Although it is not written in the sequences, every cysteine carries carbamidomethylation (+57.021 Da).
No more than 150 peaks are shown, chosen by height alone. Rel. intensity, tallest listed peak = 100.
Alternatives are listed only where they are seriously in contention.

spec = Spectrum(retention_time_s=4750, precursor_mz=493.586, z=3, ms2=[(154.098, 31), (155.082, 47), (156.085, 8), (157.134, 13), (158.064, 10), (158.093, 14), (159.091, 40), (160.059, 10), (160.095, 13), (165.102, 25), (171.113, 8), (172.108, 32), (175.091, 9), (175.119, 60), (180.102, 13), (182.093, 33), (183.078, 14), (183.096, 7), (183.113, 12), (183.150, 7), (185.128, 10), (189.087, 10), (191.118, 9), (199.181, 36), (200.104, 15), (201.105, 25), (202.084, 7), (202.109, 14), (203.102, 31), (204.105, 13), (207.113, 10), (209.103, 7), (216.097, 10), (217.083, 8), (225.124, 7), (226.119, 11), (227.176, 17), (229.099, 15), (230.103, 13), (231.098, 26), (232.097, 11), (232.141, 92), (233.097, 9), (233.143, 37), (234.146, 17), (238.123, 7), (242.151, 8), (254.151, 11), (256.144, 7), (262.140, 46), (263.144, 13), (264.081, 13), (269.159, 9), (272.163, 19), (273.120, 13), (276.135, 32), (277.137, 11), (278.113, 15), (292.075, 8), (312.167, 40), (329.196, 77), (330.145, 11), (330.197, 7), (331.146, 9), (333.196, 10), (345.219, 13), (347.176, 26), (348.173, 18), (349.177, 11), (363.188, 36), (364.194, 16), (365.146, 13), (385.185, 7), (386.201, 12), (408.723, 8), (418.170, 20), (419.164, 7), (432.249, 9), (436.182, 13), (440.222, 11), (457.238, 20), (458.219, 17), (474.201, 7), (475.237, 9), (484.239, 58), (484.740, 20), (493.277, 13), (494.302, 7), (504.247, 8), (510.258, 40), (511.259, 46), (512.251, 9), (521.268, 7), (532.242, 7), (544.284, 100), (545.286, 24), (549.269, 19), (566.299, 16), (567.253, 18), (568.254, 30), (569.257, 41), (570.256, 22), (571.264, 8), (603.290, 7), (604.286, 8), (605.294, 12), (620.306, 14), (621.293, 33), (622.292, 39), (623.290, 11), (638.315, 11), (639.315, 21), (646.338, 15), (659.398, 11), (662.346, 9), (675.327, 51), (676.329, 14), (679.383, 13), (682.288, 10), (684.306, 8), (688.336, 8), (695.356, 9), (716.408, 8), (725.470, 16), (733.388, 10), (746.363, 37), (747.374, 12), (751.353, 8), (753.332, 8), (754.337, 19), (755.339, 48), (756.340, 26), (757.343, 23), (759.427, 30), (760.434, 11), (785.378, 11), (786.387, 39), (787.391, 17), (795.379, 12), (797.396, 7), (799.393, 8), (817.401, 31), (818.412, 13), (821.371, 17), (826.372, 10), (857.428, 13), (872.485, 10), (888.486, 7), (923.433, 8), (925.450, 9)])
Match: YNSAIIAAMSQPGR, 0.99
Elemental formula: C63H103N19O20S
Theoretical neutral mass: 1477.7347 Da
Bonds covered: 11 of 13
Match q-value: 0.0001
Source protein: Uncharacterized protein (A0A8R2LV52)
Location: 785-798
Species: Bombyx mori
Stretches of unproven order: Y1-N2, S10-Q11
Ions assigned: 158.093: y1-17, 165.102: y3^2+, 175.119: y1, 232.141: y2, 233.143: y2 isotope, 254.151: int(SAI-18), 272.163: int(SAI), 273.120: int(NSA), 278.113: b2, 312.167: y3-17, 329.196: y3, 330.197: y3 isotope, 365.146: b3, 386.201: int(NSAI), 418.170: b4-18, 436.182: b4, 440.222: y4-17, 457.238: y9-17^2+, 532.242: b5-17, 544.284: y5, 545.286: y5 isotope, 549.269: b5, 662.346: b6, 675.327: y6, 676.329: y6 isotope, 733.388: b7, 746.363: y7, 799.393: y8-18, 817.401: y8

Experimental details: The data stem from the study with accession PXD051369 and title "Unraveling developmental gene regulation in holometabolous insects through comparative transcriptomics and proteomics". organism=Bombyx mori. Conditions of this sample: material: whole animal; time: egg, freshly laid (white); stage: egg. enzyme=trypsin. Recorded with HCD fragmentation (instrument: Orbitrap Exploris 480).